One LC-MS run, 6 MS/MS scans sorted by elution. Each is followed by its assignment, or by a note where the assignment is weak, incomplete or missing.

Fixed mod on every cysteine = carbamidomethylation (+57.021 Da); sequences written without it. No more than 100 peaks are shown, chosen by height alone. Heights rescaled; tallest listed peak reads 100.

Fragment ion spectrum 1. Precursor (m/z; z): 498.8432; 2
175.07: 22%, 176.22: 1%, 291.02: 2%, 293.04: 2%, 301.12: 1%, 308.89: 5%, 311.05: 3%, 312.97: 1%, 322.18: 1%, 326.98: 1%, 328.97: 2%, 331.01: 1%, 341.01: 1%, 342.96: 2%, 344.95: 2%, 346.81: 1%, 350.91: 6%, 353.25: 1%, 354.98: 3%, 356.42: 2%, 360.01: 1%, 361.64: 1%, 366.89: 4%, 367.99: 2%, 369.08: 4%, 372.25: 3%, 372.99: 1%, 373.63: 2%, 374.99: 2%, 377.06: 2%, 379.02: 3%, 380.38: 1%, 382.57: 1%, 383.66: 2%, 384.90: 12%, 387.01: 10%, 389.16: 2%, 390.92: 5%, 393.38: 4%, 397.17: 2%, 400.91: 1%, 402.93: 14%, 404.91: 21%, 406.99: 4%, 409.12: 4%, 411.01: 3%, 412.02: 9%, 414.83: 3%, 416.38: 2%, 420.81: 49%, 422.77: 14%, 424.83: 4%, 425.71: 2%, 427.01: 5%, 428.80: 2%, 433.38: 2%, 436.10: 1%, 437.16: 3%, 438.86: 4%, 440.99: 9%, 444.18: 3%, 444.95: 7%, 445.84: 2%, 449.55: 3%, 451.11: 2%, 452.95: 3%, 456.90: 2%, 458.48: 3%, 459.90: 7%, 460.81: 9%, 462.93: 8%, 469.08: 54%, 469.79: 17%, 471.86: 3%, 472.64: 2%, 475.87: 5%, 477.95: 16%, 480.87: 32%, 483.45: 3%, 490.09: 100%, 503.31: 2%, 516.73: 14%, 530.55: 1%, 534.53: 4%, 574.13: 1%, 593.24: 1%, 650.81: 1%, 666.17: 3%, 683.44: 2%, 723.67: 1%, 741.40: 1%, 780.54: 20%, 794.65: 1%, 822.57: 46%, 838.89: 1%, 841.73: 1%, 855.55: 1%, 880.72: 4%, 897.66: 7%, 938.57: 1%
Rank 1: unidentified

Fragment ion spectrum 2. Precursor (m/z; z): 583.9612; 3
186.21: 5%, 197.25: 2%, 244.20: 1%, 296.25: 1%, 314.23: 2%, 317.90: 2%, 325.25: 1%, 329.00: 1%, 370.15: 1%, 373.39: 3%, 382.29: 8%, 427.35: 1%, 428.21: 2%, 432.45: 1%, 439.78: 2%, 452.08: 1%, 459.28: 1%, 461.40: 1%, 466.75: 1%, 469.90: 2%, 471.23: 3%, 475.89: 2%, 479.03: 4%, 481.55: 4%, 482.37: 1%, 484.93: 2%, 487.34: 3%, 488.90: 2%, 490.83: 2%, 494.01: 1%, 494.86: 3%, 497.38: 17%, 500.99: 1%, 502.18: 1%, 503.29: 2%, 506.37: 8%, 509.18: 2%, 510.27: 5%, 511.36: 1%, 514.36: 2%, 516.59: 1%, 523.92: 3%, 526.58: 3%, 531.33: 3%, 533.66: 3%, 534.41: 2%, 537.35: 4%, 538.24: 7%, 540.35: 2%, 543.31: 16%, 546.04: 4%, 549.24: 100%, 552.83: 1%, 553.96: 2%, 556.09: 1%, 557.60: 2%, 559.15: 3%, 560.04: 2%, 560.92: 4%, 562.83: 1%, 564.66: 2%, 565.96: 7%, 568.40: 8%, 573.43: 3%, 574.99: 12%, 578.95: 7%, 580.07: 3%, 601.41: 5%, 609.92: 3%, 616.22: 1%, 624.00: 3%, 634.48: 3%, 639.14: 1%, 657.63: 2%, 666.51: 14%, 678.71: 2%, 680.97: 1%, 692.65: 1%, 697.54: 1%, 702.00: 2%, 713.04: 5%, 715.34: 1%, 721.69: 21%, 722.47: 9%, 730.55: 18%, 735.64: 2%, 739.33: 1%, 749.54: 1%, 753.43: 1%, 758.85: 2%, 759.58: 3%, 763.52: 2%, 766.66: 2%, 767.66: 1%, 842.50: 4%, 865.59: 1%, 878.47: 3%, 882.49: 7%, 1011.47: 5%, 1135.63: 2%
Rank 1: no peptide assigned

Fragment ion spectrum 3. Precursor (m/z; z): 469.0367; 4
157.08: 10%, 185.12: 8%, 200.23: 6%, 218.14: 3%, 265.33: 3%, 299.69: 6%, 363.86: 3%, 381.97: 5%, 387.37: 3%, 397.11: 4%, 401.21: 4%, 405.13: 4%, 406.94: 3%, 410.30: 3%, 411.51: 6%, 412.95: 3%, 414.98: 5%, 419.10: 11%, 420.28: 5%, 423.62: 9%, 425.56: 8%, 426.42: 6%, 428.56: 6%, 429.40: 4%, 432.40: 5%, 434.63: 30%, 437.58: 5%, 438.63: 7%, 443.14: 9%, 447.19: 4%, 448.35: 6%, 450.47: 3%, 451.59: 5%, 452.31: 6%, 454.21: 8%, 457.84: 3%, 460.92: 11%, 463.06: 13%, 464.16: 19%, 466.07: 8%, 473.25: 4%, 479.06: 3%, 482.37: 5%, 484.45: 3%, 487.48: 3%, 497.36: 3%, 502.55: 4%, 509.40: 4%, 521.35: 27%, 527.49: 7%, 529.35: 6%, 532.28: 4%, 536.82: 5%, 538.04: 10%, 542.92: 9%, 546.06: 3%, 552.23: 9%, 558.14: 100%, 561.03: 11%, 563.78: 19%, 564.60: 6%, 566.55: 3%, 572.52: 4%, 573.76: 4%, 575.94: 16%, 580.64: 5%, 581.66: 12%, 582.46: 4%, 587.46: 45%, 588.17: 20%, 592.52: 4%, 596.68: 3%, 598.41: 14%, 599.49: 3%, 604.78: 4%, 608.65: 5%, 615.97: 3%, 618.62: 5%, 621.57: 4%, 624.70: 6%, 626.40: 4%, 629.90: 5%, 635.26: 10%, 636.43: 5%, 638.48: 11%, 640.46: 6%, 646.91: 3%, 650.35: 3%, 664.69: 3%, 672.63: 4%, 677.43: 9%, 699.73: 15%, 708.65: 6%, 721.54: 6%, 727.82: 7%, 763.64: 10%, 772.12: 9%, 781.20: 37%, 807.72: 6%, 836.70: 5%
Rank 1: none found

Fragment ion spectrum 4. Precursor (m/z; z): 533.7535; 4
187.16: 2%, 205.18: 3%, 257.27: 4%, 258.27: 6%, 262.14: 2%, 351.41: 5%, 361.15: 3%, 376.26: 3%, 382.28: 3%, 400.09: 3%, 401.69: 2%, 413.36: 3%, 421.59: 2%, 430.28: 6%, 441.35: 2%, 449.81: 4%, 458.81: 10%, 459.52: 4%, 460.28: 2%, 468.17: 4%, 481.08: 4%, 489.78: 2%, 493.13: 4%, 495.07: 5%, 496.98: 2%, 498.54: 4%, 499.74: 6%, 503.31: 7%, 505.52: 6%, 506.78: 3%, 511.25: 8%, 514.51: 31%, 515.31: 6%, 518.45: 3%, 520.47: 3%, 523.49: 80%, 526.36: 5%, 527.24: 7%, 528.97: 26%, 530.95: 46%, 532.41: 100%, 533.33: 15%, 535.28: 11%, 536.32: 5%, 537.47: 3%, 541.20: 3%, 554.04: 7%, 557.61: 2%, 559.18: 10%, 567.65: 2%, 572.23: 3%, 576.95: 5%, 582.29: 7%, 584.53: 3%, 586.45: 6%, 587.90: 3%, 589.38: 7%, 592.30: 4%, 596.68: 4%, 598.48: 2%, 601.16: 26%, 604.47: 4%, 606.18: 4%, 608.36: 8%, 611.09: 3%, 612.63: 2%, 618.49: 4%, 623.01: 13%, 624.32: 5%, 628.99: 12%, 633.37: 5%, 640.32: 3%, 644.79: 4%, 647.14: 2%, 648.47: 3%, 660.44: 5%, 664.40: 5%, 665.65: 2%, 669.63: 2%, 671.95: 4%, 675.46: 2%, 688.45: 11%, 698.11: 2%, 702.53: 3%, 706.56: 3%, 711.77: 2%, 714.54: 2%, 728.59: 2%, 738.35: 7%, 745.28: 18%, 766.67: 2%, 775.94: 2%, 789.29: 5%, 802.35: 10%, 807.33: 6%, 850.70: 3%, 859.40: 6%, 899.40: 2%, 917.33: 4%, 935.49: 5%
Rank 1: unidentified

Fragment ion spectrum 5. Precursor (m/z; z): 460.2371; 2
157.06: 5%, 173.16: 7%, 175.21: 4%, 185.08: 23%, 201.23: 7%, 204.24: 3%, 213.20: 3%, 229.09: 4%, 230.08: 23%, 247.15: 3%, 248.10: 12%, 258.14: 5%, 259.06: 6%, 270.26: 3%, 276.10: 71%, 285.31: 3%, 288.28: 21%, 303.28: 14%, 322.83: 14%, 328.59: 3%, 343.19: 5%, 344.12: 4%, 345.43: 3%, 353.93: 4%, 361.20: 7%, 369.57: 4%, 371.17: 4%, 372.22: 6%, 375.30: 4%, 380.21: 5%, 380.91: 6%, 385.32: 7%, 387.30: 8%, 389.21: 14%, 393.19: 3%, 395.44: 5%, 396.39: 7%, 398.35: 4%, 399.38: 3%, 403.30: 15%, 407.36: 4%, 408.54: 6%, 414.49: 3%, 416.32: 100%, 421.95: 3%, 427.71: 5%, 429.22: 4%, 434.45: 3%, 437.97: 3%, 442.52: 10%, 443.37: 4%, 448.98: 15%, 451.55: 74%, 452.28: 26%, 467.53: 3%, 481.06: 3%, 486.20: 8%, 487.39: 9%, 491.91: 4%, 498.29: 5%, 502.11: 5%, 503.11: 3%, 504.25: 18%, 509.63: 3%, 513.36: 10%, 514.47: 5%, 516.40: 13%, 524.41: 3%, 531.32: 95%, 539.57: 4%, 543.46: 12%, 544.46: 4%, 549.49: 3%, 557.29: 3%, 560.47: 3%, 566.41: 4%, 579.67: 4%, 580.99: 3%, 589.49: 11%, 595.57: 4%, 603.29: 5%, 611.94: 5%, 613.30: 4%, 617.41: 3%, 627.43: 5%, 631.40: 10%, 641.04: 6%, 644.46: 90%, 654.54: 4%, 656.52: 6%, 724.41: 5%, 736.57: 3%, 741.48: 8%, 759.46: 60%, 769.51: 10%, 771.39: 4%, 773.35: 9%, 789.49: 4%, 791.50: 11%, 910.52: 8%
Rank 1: CDIDIRK - fairly confident, 95%
Modifications: only the fixed ones
Precursor mass error: +0.4 ppm
Matched intensity: 56%
Residues the ladder does not order: none
Ion assignments: 303.28 -> y2, 416.32 -> y3, 531.32 -> y4, 644.46 -> y5, 322.83 -> y5²⁺, 759.46 -> y6, 276.10 -> b2, 389.21 -> b3, 504.25 -> b4, 773.35 -> b6, 398.35 -> y3-H2O, 513.36 -> y4-H2O, 627.43 -> y5-NH3, 741.48 -> y6-H2O, 258.14 -> b2-H2O, 371.17 -> b3-H2O, 486.20 -> b4-H2O, 248.10 -> a2, 361.20 -> a3, 451.55 -> parent-H2O²⁺

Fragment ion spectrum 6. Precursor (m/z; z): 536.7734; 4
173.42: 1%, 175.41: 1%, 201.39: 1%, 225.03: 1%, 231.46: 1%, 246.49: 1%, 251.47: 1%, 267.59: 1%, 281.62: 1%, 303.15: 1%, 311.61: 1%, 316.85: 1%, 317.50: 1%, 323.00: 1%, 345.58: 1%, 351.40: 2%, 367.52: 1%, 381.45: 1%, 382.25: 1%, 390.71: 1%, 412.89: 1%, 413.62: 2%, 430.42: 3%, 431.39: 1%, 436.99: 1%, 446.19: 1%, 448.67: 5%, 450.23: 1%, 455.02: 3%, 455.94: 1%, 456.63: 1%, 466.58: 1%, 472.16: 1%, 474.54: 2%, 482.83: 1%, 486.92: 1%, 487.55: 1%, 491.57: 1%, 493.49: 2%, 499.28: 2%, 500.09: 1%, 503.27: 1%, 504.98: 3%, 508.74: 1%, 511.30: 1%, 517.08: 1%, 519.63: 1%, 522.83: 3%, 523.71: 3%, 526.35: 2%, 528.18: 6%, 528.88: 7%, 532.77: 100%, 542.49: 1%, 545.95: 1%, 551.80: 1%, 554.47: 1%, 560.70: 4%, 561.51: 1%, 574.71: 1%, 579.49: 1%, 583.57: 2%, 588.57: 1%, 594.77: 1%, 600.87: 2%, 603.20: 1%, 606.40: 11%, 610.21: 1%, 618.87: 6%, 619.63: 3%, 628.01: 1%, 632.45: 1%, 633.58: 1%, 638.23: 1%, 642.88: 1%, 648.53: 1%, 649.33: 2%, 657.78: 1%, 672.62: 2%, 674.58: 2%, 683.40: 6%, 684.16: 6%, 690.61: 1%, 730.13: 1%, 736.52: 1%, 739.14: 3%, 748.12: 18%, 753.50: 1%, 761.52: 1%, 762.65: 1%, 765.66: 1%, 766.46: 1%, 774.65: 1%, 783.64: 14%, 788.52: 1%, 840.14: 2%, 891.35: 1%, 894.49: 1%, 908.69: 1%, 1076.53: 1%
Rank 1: no reliable match

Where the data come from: The sample was taken from Pogona vitticeps. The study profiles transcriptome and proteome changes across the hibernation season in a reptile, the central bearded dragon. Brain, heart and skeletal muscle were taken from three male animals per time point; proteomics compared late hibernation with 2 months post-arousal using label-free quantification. Digestion protease: trypsin. These spectra were measured on Orbitrap Fusion Lumos. MS2 resolution: low (0.5 m/z tolerance).